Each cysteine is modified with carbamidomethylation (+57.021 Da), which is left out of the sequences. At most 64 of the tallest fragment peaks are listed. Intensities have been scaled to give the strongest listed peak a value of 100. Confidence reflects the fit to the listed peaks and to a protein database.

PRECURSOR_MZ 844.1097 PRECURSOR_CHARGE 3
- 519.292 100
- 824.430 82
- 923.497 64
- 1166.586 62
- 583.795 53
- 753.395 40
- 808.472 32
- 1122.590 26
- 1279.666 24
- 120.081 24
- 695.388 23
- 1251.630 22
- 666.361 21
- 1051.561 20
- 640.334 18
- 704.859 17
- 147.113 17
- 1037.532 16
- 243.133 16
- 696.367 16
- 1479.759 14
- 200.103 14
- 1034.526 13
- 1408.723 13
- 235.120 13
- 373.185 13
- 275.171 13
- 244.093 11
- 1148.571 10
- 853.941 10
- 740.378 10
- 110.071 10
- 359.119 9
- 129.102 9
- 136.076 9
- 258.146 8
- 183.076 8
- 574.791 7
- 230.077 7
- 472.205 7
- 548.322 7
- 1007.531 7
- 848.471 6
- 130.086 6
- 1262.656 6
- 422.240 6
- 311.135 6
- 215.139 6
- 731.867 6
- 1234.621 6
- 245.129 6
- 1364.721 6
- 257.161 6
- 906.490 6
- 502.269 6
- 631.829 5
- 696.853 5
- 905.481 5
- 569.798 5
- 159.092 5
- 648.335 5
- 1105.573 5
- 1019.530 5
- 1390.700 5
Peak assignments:
110.07  H immonium
120.08  F immonium
129.10  y1-H2O
130.09  y1-NH3
147.11  y1
200.10  internal AQ
215.14  internal EL-CO
230.08  internal DN
235.12  b2
243.13  internal EL
244.09  internal NE
245.13  internal FP
257.16  y2-H2O
258.15  y2-NH3
275.17  y2
359.12  internal DNE
373.19  internal PFQ
422.24  y3
472.21  internal IDNE
502.27  y4-NH3
519.29  y4
548.32  b5
574.79  b10-H2O²⁺
583.80  b10²⁺
631.83  b11-NH3²⁺
640.33  b11²⁺
666.36  y5
695.39  b6
704.86  b12²⁺
731.87  b13-NH3²⁺
740.38  b13²⁺
753.40  y6
808.47  b7
824.43  y7
853.94  b15²⁺
905.48  b8-H2O
906.49  b8-H2O iso1
923.50  b8
1019.53  b9-H2O
1034.53  y9-NH3
1037.53  b9
1051.56  y9
1105.57  y10-NH3
1122.59  y10
1148.57  b10-H2O
1166.59  b10
1234.62  y11-NH3
1251.63  y11
1279.67  b11
1364.72  y12
1390.70  b12-H2O
1408.72  b12
1479.76  b13
Putative IDs: {"HPLSLFIDNELEAQVASFPFQK": 0.90}
Modified residues: none
Elemental formula: C118H176N28O34
Error: +6.7 ppm
Cleavages seen: 17 of 21
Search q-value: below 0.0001
Protein: Serpin domain-containing protein (serpinf2b, A0A8D3CF27)
Protein's organism: Scophthalmus maximus
Neutral mass: 2529.307 Da

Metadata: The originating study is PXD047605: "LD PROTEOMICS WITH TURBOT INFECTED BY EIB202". Derived from Scophthalmus maximus. Experimental condition: material: liver lipid droplets; time: 48 hours post-injection; treatment: PBS injection (control). Proteins were digested with trypsin. Tandem mass spectra were obtained on Q Exactive HF by means of HCD fragmentation.